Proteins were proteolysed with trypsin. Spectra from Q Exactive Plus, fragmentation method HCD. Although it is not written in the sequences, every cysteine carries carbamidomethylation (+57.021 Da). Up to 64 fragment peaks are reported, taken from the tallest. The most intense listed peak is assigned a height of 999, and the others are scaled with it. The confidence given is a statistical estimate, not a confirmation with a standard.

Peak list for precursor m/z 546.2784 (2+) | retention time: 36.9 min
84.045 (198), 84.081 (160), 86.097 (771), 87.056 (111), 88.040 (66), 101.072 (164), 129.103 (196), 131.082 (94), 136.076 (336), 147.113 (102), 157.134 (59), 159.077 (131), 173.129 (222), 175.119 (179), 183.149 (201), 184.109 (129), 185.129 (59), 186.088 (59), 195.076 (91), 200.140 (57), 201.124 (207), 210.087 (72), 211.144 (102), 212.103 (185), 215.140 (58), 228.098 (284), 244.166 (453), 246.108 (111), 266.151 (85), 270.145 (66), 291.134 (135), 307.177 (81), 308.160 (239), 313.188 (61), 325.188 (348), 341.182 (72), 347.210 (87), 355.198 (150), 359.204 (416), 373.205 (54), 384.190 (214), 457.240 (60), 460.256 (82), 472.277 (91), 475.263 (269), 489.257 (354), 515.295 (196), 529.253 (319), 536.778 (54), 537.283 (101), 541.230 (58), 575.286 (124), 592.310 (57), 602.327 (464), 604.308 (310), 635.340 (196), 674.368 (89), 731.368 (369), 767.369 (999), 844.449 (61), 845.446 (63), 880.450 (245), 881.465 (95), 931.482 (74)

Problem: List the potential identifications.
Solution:
1. NPIYEQTAR	confident

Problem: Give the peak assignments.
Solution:
84.05 Imm-E-18
86.10 Imm-L/I
87.06 a1
101.07 Imm-Q
136.08 Imm-Y
175.12 y1
183.15 int(PI-28)
184.11 a2
195.08 b2-17
211.14 int(PI)
212.10 b2
307.18 b3-18
308.16 b3-17
325.19 b3
384.19 y6(2+)
475.26 y4
489.26 y8(2+)
604.31 y5
767.37 y6
880.45 y7

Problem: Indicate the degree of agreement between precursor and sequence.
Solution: The m/z should be 546.2776 in theory, so the error is +1.4 ppm.